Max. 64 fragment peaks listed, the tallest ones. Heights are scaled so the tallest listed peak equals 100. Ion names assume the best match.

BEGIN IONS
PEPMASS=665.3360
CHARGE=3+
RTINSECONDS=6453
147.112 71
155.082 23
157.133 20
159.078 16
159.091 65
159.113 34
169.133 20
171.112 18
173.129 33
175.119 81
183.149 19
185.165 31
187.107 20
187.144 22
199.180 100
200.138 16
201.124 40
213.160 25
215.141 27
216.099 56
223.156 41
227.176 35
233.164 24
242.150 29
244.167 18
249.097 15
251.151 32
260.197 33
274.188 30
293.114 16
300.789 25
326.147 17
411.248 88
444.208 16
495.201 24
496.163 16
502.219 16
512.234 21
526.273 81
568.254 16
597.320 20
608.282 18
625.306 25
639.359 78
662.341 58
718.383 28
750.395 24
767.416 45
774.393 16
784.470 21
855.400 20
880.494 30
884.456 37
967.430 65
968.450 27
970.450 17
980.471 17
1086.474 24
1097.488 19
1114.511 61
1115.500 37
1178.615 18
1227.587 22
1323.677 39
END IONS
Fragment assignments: 175.119 (y1) | 274.188 (y2) | 411.248 (y3) | 526.273 (y4) | 639.359 (y5) | 767.416 (y6) | 880.494 (y7) | 568.254 (b5) | 967.430 (b9) | 1114.511 (b10) | 1227.587 (b11) | 750.395 (y6-NH3) | 1097.488 (b10-NH3)
Top candidate: MGLEHIDNGFLQLN(deam)HVR
Assignment confidence: 99%
PTMs: deamidation on N14; Theoretical neutral mass: 1992.9840 Da; Bond coverage: 9 of 16; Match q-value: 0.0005; Protein: Peroxisomal acyl-coenzyme A oxidase 2 (Acox2, P97562); Residues: 245-261; Protein's organism: Rattus norvegicus; Residues the ladder does not order: M1-H5, I6-G9

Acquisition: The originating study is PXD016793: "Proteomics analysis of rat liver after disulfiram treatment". This sample is of Rattus norvegicus origin. Conditions of this sample: strain: Sprague-Dawley; material: liver; treatment: disulfiram; dose: 100 mg/kg body weight; medium: standard diet; time: 12 weeks. Proteins were cut into peptides with trypsin. Acquisition: HCD on Q Exactive.